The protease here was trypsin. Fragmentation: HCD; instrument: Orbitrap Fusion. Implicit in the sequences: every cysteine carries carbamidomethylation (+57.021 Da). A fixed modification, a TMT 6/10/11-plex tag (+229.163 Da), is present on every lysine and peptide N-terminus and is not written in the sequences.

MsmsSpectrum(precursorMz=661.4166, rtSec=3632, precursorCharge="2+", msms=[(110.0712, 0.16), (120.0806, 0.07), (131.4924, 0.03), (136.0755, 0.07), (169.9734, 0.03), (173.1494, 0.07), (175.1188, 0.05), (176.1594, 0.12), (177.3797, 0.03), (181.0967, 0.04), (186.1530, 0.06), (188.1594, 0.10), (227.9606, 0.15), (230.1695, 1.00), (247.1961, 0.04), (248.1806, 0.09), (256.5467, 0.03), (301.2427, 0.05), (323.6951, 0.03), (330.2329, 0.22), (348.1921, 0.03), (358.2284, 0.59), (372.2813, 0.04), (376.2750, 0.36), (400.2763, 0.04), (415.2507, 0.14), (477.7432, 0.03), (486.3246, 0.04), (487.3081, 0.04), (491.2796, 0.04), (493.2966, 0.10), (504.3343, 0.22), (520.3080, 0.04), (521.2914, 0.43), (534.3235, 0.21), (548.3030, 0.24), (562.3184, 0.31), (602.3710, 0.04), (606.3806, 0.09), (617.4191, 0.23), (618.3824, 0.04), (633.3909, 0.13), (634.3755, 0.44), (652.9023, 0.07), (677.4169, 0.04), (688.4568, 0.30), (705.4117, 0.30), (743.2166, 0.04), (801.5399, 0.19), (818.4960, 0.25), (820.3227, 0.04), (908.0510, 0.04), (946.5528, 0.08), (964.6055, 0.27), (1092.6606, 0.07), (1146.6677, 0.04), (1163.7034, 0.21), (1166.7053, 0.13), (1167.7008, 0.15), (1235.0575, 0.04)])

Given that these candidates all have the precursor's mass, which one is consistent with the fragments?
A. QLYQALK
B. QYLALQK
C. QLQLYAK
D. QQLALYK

B, namely QYLALQK.

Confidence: 99%
Fragment matches:
230.1695,whole tag
358.2284,b1
634.3755,b3
521.2914,b2
376.2750,y1
688.4568,y4
705.4117,b4
964.6055,y6
818.4960,b5
617.4191,y3
330.2329,a1
504.3343,y2
801.5399,y5
493.2966,a2
606.3806,a3
946.5528,b6
652.9023,precursor-NH3^2
136.0755,Imm-Y
487.3081,y2-NH3
486.3246,y2-H2O
677.4169,a4
348.1921,internal YLA